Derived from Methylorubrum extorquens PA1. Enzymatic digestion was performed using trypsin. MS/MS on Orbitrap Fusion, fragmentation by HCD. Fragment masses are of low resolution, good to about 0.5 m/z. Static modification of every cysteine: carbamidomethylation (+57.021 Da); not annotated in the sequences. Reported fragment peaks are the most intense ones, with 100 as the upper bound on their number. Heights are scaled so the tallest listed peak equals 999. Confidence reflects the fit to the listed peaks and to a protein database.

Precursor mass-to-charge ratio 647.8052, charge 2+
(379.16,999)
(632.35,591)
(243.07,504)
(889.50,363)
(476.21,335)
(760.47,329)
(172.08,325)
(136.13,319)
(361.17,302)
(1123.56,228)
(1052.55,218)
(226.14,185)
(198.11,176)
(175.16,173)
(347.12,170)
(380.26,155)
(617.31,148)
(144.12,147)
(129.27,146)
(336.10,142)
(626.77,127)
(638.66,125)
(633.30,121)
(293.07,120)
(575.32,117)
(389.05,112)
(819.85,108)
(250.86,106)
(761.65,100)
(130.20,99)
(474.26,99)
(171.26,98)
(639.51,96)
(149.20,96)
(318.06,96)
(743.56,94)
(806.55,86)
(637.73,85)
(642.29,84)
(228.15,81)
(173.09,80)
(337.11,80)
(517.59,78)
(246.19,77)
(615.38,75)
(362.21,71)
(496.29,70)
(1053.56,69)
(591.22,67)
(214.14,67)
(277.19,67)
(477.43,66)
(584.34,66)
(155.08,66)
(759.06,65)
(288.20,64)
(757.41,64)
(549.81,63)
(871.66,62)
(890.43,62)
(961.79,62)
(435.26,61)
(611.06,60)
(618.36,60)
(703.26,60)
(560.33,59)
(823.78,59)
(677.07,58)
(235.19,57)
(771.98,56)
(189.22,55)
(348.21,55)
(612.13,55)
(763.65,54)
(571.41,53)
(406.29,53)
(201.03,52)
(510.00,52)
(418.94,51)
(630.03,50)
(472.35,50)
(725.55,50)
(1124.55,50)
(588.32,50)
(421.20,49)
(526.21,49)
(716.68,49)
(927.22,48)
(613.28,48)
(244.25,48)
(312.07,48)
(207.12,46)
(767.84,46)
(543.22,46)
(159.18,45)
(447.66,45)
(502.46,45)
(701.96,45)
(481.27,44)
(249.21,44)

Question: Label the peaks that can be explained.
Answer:
ion	m/z
y1	175.16
y2	246.19
y3	347.12
y4	476.21
y5	575.32
y5^2	288.20
y6	632.35
y7	760.47
y8	889.50
y9	1052.55
y10	1123.56
b1	172.08
b2	243.07
b3	406.29
y2-H2O	228.15
y6-NH3	615.38
b2-NH3	226.14
b3-NH3	389.05
b6-NH3	703.26
a1	144.12
prec-H2O^2	638.66
Y immonium	136.13
y6+i	633.30
y7+i	761.65
y8+i	890.43
y9+i	1053.56
y10+i	1124.55

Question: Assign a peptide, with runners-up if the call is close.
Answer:
1) (+43.01)-QAYEQGVETAR	85%

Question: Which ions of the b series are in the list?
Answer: b1, b2 and b3.

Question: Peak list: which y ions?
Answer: y1, y2, y3, y4, y5, y6, y7, y8, y9 and y10.

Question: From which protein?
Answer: Granule-associated 20 kDa protein (gap20, Q8GPL9), residues 137 to 147 (other genes whose proteins hold it: 1).